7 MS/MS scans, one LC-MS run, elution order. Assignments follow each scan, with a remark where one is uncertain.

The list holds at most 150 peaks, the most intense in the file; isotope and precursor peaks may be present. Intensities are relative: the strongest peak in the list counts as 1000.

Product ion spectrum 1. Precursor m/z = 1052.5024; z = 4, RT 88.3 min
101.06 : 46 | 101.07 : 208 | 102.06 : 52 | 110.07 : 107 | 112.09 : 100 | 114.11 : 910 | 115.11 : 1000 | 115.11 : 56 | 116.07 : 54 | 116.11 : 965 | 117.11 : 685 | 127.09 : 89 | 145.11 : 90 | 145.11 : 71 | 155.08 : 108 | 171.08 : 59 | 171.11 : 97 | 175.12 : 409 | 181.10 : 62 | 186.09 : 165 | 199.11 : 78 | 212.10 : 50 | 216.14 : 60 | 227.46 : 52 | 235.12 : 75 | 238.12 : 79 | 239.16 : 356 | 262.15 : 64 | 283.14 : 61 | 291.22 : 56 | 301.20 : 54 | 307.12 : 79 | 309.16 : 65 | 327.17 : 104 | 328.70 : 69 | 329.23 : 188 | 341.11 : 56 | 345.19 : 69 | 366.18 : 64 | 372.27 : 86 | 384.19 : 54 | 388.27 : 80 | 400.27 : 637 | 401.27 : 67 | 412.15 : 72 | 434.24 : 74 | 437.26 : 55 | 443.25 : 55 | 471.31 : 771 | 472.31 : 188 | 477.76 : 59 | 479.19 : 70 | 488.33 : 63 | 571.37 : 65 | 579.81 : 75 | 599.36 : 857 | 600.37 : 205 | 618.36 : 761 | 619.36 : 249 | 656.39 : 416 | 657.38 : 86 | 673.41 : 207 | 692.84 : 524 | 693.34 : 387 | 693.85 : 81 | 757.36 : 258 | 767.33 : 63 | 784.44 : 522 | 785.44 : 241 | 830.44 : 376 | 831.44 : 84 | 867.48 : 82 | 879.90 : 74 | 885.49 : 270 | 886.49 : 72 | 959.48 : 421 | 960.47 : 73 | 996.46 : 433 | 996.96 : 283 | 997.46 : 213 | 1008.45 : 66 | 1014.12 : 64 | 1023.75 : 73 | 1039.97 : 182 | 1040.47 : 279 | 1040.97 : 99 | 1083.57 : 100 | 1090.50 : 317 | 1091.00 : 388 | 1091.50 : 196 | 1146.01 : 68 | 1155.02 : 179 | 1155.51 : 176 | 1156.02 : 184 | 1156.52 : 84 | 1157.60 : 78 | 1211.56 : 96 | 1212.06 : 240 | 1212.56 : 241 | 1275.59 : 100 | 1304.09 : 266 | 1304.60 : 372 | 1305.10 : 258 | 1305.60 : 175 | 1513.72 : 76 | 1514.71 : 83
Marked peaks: -
Assignment: no confident match

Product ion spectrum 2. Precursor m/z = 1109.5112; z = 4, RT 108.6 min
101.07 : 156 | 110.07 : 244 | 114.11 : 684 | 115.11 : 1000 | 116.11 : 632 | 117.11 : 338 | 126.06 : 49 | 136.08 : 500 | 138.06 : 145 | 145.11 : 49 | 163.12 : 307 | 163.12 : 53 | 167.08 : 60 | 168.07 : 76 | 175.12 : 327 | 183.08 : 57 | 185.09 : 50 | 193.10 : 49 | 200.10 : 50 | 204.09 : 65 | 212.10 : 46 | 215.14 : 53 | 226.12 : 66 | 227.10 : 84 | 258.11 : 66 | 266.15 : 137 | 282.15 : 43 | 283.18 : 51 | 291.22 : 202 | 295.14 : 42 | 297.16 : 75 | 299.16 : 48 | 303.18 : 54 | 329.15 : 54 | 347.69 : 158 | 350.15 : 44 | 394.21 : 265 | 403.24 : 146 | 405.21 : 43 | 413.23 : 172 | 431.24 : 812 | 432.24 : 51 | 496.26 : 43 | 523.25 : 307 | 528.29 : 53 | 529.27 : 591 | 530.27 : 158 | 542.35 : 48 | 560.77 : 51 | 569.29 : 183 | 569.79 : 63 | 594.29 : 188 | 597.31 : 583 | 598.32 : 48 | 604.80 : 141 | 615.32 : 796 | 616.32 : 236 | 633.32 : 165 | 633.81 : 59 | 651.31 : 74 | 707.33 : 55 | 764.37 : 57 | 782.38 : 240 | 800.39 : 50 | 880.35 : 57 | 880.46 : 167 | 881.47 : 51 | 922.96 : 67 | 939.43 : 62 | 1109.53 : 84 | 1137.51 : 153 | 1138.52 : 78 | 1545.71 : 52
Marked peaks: -
Assignment: none found

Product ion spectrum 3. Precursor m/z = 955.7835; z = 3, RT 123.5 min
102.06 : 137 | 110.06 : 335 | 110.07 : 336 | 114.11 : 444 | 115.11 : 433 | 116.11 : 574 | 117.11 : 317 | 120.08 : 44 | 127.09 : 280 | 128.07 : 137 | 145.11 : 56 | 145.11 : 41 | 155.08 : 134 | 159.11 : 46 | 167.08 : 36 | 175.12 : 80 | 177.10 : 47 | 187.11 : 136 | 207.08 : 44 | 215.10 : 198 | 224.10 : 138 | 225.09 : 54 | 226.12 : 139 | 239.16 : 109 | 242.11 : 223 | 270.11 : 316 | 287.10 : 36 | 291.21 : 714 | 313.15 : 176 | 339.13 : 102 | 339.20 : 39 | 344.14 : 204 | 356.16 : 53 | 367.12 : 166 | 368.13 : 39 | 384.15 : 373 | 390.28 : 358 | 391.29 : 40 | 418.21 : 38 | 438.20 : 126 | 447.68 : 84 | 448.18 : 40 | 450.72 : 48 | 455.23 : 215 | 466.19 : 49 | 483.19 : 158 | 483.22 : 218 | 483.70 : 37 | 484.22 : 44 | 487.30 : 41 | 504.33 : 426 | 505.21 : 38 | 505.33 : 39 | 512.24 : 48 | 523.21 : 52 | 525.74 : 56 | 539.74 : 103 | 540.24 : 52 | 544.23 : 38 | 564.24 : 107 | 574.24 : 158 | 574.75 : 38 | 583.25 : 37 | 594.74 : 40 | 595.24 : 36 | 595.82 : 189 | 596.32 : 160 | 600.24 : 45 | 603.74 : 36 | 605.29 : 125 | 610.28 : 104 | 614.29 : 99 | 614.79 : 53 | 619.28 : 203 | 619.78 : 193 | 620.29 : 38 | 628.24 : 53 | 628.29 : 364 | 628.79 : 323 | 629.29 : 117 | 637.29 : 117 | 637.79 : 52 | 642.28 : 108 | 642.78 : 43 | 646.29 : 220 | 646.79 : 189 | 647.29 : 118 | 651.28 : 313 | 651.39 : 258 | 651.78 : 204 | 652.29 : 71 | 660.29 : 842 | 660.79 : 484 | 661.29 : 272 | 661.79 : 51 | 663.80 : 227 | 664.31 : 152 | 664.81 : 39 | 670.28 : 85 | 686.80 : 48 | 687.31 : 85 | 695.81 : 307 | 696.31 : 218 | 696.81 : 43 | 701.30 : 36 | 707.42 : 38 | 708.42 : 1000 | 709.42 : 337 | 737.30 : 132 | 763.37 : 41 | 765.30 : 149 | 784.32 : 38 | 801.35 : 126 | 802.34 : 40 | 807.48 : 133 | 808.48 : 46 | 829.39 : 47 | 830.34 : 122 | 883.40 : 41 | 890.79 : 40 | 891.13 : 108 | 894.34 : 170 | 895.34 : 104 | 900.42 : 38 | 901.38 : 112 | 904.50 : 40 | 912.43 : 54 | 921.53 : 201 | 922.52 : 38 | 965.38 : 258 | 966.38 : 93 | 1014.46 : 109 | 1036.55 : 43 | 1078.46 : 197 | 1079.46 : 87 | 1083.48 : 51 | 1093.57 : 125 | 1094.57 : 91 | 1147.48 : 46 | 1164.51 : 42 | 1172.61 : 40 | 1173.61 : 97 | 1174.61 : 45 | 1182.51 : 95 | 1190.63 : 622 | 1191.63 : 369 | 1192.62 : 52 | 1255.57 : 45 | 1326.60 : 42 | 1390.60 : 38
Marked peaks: -
Assignment: no peptide assigned

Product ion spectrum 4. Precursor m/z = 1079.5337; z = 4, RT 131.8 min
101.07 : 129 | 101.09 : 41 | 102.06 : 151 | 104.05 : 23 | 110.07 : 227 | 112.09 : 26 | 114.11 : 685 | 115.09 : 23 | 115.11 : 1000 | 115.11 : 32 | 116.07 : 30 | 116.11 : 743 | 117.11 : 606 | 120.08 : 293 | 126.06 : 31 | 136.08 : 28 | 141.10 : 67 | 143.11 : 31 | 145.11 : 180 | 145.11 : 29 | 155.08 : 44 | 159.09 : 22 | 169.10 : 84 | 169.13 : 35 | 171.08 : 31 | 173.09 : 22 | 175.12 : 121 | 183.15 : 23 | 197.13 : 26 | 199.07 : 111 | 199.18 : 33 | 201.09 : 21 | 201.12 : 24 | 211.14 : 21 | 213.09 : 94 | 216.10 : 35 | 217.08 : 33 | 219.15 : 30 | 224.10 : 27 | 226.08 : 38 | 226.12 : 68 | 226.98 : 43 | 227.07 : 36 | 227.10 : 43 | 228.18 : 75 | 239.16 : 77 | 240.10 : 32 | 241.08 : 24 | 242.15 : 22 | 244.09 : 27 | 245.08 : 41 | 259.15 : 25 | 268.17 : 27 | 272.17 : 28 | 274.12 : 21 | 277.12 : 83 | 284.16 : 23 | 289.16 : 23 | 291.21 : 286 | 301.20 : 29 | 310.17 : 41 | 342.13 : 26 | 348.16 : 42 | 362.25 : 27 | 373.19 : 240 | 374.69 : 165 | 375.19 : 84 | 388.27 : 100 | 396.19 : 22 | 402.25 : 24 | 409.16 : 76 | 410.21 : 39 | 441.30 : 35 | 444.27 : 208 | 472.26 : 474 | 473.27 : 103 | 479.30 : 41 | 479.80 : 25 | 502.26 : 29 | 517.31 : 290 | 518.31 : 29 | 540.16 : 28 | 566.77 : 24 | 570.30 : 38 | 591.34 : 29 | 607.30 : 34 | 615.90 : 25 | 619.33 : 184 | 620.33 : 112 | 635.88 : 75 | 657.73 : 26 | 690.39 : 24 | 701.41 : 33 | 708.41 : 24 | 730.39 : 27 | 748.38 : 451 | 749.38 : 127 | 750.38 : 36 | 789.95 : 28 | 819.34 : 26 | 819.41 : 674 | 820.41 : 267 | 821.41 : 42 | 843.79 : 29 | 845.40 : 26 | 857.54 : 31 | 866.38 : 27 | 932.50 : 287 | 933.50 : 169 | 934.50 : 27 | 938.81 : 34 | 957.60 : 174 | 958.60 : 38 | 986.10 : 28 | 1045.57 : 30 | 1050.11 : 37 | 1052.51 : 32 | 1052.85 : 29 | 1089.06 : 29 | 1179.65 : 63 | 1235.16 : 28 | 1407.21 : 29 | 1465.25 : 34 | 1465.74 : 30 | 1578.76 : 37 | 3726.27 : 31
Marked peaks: -
Assignment: none found

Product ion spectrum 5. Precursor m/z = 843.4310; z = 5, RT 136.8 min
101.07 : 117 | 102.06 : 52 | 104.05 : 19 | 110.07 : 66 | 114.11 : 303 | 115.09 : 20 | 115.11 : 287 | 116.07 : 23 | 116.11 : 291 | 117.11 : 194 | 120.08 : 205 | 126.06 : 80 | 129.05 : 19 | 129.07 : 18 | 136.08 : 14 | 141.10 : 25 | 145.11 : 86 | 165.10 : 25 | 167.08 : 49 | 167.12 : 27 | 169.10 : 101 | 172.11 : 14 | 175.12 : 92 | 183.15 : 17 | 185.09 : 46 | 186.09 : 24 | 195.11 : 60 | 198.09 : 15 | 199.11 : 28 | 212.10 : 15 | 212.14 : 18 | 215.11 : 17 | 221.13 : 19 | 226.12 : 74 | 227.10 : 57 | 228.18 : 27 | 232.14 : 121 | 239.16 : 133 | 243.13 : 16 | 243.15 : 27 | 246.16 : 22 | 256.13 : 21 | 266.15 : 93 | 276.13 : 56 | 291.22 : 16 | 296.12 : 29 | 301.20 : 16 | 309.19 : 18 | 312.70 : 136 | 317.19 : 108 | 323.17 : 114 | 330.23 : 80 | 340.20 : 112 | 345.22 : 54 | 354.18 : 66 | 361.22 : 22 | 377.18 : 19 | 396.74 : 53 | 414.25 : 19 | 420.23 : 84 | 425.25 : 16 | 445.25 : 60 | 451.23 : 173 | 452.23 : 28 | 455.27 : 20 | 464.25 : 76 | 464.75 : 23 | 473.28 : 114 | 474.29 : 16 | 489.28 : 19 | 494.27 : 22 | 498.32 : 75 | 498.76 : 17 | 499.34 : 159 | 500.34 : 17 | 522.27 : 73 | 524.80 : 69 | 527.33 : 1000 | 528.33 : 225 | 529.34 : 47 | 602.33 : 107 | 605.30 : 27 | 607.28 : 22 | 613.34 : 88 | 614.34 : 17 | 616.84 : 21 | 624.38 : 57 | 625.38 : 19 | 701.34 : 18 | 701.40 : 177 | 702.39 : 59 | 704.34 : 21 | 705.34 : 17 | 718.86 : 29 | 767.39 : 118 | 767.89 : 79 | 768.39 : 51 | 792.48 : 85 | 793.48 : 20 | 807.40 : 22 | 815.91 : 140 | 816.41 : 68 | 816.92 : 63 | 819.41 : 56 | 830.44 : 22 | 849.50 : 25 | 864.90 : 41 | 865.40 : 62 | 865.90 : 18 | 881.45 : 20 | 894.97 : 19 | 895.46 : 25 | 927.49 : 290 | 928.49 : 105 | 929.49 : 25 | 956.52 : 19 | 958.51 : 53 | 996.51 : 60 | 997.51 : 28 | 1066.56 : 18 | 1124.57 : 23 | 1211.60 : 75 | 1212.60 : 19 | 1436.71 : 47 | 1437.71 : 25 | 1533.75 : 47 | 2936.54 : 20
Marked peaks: -
Assignment: unknown

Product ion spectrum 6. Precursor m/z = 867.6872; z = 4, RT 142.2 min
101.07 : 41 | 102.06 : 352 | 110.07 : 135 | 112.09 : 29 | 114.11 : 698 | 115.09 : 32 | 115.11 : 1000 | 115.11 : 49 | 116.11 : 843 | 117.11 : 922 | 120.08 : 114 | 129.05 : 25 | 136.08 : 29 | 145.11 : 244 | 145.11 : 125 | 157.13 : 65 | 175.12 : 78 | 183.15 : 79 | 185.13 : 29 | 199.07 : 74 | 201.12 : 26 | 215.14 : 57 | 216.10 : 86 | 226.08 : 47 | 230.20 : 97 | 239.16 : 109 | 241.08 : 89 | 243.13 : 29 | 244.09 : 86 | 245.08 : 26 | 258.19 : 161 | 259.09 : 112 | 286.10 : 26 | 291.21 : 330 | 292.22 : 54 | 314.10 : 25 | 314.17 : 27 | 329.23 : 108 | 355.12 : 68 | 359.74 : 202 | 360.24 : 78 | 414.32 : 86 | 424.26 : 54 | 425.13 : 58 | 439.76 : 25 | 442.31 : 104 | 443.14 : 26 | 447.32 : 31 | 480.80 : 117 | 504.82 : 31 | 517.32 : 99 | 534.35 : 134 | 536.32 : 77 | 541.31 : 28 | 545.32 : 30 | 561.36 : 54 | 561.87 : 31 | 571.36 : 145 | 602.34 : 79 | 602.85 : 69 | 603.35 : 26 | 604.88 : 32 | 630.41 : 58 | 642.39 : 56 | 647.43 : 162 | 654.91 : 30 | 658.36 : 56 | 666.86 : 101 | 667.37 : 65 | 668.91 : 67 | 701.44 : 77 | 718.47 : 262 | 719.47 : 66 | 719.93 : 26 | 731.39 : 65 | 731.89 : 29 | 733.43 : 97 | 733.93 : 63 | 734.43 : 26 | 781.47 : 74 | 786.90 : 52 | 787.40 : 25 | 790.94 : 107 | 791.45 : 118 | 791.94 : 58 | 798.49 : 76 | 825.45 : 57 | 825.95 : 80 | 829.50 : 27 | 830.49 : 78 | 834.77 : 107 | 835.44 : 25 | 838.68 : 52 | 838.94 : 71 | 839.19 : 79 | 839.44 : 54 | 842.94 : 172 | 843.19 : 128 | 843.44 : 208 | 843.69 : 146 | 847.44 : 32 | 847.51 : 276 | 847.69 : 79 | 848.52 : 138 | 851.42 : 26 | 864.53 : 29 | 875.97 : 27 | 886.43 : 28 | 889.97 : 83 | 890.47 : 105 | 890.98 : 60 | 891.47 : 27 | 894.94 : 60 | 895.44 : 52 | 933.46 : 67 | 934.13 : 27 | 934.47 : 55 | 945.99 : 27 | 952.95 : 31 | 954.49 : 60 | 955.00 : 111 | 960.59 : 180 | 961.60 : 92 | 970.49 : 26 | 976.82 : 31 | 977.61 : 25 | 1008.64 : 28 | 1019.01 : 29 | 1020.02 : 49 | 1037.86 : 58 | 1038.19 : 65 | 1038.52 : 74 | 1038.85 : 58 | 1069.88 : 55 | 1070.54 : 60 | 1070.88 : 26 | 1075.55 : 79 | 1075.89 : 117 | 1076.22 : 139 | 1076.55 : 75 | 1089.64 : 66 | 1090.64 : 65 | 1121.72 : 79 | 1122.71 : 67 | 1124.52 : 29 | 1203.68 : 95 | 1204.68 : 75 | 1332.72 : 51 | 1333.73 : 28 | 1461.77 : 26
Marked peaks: y1 (291.21); y2 (447.32); y3 (534.35); y4 (647.43); y5 (718.47); y5^2 (359.74); y6 (847.51); y6^2 (424.26); y7 (960.59); y7^2 (480.80); y8 (1089.64); y8^2 (545.32); y9 (1203.68); y9^2 (602.34); y10 (1332.72); y10^2 (666.86); y11 (1461.77); y11^2 (731.39); b1 (258.19); b2 (329.23); b3 (442.31); b4 (571.36); b5 (642.39); b6 (798.49); b8 (1008.64); b8^2 (504.82); b9 (1121.72); b9^2 (561.36); b10^2 (604.88); b11^2 (668.91); b12^2 (733.43); b13^2 (790.94); y3-NH3 (517.32); y4-NH3 (630.41); y5-NH3 (701.44); y6-H2O (829.50); y6-NH3 (830.49); y8-H2O^2 (536.32); y12-H2O^2 (786.90); y13-H2O^2 (851.42); y14-H3PO4^2 (894.94); y18-H3PO4^2 (1124.52); b6-NH3 (781.47); b7-NH3^2 (439.76); b14-H3PO4^2 (825.45); b15-H3PO4^2 (889.97); b16-H3PO4^2 (954.49); b17-H3PO4^2 (1019.01); a1 (230.20); a3 (414.32); precursor-H3PO4^4 (842.94); internal AL-CO (157.13); internal AL (185.13); internal LS (201.12); internal LE-CO (215.14); internal SQ (216.10); internal EN-H2O (226.08); internal EE-H2O (241.08); internal LE (243.13); internal EN (244.09); internal ED (245.08); internal EE (259.09); internal ALE (314.17); immonium Q (101.07); immonium E (102.06); immonium R-NH3 (112.09); cleaved tag (145.11); reporter ion (114.11); reporter ion (115.11); reporter ion (115.11); reporter ion (116.11); reporter ion (117.11); y1 13C (292.22); y5^2 13C (360.24); b9^2 13C (561.87); y9^2 13C (602.85); y9^2 13C2 (603.35); y10^2 13C (667.37); y5 13C (719.47); y11^2 13C (731.89); b12^2 13C (733.93); b12^2 13C2 (734.43); y12-H2O^2 13C (787.40); b13^2 13C (791.45); b13^2 13C2 (791.94); b14-H3PO4^2 13C (825.95); precursor-H3PO4^4 13C (843.19); precursor-H3PO4^4 13C2 (843.44); precursor-H3PO4^4 13C3 (843.69); y6 13C (848.52); b15-H3PO4^2 13C (890.47); b15-H3PO4^2 13C2 (890.98); y14-H3PO4^2 13C (895.44); b16-H3PO4^2 13C (955.00); y7 13C (961.60); y8 13C (1090.64); b9 13C (1122.71); y9 13C (1204.68); y10 13C (1333.73)
Assignment: [iTRAQ4plex]-LALEARPLLSQEDS[Phospho]EEEENELEALSRK[iTRAQ4plex] via the M+1 peak
Certainty: strong
Residues whose order the peaks leave open: P7-L8, S14-E16

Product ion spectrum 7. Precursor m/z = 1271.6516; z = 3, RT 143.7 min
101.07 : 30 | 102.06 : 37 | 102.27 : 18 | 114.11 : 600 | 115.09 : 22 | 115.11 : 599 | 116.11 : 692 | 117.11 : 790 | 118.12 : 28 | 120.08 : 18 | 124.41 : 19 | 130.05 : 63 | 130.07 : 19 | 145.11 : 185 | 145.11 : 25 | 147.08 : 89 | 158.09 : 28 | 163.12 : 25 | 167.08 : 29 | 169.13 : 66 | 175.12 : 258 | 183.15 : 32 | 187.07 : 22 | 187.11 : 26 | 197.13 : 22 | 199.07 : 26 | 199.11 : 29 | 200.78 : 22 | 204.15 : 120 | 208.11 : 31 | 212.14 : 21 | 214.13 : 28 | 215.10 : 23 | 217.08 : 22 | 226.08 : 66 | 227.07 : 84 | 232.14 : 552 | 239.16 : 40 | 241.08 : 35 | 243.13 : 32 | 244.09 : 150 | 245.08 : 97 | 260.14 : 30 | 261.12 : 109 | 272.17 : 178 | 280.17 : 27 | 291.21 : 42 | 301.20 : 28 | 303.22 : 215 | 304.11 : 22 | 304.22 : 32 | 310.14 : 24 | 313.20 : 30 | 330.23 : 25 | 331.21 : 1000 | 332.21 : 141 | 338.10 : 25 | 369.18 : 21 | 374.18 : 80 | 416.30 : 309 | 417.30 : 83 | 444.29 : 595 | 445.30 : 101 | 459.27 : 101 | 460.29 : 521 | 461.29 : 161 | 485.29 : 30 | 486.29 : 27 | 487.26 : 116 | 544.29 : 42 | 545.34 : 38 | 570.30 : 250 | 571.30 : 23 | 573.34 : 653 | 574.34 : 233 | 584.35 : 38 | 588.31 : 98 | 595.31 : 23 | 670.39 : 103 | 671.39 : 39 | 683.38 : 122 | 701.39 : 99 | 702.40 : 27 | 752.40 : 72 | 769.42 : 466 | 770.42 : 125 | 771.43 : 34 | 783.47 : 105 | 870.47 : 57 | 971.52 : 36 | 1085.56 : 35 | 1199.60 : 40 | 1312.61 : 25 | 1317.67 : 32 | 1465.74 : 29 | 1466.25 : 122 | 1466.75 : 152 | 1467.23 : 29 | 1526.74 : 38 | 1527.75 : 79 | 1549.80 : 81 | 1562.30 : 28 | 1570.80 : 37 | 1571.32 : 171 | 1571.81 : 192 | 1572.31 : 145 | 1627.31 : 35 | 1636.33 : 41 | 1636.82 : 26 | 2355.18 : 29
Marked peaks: -
Assignment: no reliable match

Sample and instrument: The sample originates from Mus musculus. Recorded for this sample: material: primary astrocytes; extract: singly phosphorylated peptides; fraction: 2. The peptides come from proteins digested with trypsin. The instrument in this experiment was Q Exactive.